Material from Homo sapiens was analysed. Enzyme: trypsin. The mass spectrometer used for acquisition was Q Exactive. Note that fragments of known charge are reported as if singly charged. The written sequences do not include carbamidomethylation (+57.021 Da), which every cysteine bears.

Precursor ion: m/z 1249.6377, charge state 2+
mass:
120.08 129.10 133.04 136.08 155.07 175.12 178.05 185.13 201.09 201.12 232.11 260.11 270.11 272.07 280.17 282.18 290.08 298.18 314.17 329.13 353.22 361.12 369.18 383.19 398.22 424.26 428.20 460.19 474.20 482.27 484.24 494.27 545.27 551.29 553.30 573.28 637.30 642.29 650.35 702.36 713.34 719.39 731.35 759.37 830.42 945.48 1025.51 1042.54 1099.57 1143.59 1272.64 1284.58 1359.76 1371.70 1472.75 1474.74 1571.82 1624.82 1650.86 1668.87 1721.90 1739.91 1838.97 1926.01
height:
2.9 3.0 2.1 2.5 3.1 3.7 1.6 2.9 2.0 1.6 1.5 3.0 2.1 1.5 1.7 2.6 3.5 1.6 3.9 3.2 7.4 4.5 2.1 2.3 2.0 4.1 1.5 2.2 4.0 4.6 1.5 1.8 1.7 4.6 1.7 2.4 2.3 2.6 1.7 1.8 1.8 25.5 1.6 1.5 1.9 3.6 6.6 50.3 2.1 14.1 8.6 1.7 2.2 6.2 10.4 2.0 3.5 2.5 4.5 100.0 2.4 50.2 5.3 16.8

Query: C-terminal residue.
Arginine, symbol R.

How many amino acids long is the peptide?
A total of 24 residues.

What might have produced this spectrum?
LAECVSVAPVTVETPPEPGATAFR
Assignment confidence: 99%

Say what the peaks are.
imm. F 120.08; imm. C(cam) 133.04; y1+ 175.12; b2+ 185.13; int. AE 201.09; int. VT 201.12; int. CV-CO 232.11; int. CV 260.11; int. EC-H2O 272.07; int. PVT-H2O 280.17; int. EC 290.08; int. PVT 298.18; b3+ 314.17; int. AEC 361.12; int. AECV 460.19; b4+ 474.20; y4+ 494.27; int. PGATAF 545.27; b5+ 573.28; b6-H2O+ 642.29; y7-NH3+ 702.36; y7+ 719.39; b7+ 759.37; b8+ 830.42; y9+ 945.48; y10-NH3+ 1025.51; y10+ 1042.54; y11+ 1143.59; y12+ 1272.64; y13+ 1371.70; y14+ 1472.75; y15+ 1571.82; b16+ 1650.86; y16+ 1668.87; y17-H2O+ 1721.90; y17+ 1739.91; y18+ 1838.97; y19+ 1926.01

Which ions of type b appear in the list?
b2, b3, b4, b5, b7, b8 and b16.